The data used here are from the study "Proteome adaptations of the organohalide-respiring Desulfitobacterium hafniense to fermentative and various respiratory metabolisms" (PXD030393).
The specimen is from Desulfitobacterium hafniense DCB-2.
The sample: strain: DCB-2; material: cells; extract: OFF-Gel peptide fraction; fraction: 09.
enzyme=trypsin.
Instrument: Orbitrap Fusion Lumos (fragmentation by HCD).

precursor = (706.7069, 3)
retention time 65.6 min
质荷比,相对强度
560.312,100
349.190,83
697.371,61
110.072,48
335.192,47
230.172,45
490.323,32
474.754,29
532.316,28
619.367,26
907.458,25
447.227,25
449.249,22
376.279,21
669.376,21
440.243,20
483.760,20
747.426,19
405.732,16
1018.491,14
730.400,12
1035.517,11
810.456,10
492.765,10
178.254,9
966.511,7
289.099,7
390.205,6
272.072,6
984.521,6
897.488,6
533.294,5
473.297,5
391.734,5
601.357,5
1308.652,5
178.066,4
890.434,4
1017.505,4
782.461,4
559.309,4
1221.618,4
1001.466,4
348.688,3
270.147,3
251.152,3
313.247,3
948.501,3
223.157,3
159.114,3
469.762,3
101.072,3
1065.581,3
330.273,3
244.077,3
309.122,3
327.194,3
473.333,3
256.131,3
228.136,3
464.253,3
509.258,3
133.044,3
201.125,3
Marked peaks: 101.072 immonium Q; 110.072 immonium H; 133.044 immonium C(cam); 201.125 int IS; 223.157 int LH-CO; 228.136 int VQ; 230.172 tag ion; 251.152 int LH; 289.099 int QC[Carbamidomethyl]; 349.190 b4^2; 376.279 y1; 390.205 b1; 405.732 b5^2; 440.243 b6-H2O^2; 447.227 b2; 449.249 b6^2; 473.297 y2-NH3; 483.760 b7-H2O^2; 490.323 y2; 492.765 b7^2; 509.258 y6-H2O^2; 532.316 a3; 533.294 b8-H2O^2; 560.312 b3; 601.357 y3-H2O; 619.367 y3; 669.376 a4; 697.371 b4; 730.400 y4-NH3; 747.426 y4; 782.461 a5; 810.456 b5; 890.434 y5-NH3; 897.488 b6; 907.458 y5; 966.511 b7-H2O; 984.521 b7; 1017.505 y6-H2O; 1018.491 y6-NH3; 1035.517 y6; 1065.581 b8-H2O; 1221.618 y8; 1308.652 y9
First choice: [TMT6plex]-C[Carbamidomethyl]GLHISSVQC[Carbamidomethyl]QENK[TMT6plex]
Conf.: secure
Runners-up: n/a
Elemental formula: C82[13C]8H150N24[15N]2O28S2 | Explained intensity: 84% | Cleavages seen: 13 of 13 | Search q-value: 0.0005 | Source protein: Uncharacterized protein (Dhaf_3031, B8FZZ3) | Location: 130-143 | Precursor neutral mass: 2117.099 Da